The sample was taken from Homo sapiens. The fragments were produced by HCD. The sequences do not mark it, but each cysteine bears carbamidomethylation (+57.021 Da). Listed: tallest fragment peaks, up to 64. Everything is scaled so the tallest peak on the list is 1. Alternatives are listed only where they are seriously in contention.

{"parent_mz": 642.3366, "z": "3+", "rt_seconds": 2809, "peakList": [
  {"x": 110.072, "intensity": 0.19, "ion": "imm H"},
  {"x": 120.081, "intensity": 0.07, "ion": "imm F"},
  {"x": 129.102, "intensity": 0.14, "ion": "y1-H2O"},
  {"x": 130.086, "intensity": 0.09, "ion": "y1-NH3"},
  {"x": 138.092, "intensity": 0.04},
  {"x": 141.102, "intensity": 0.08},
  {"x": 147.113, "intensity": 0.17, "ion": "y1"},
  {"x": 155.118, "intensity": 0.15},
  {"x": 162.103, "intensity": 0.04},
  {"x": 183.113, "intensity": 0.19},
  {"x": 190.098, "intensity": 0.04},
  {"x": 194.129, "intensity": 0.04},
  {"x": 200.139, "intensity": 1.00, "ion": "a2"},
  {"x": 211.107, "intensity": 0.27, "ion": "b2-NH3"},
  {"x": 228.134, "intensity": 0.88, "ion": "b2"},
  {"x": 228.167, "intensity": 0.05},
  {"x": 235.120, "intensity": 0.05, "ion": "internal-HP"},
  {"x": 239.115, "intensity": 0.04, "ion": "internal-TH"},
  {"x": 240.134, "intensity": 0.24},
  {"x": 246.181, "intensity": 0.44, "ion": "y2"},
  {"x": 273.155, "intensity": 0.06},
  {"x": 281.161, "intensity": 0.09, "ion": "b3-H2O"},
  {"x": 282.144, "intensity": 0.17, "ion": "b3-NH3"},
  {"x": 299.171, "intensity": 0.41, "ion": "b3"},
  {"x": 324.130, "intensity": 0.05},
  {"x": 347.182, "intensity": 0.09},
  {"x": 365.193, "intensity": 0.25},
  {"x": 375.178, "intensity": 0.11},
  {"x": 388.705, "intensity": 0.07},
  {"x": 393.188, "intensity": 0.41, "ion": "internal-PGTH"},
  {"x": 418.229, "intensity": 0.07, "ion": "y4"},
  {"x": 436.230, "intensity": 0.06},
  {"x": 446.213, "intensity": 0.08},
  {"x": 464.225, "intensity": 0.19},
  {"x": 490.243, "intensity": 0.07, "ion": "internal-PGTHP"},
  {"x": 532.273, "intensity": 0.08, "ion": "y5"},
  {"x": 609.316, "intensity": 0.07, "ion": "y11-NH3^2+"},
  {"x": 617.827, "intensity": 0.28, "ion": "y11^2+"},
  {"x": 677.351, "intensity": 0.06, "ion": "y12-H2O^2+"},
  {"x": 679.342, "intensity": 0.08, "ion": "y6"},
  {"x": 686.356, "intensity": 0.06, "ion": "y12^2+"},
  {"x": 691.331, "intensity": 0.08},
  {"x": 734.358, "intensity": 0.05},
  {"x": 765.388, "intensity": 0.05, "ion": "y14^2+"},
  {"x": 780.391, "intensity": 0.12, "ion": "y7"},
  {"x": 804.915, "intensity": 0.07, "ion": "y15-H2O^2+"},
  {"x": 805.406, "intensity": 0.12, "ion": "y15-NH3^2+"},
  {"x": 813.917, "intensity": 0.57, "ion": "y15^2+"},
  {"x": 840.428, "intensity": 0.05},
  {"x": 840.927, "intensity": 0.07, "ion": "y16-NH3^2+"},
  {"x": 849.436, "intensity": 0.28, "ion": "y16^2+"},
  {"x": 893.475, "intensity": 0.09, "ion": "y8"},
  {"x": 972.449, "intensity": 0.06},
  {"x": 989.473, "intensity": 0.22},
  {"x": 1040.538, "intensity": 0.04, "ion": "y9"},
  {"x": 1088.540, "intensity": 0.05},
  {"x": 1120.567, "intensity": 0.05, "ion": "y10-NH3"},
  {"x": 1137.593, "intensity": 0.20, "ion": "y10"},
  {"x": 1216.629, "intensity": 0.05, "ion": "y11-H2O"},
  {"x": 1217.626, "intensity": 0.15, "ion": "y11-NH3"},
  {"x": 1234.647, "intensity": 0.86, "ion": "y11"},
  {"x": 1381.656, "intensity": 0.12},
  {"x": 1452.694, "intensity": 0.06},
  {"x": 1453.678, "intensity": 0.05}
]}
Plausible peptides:
  NLAPGTHPPFLTFNGDVK	0.99
Molecular formula: C89H133N23O25
Monoisotopic mass: 1923.9843 Da
Precursor error: +1.9 ppm
Species: Homo sapiens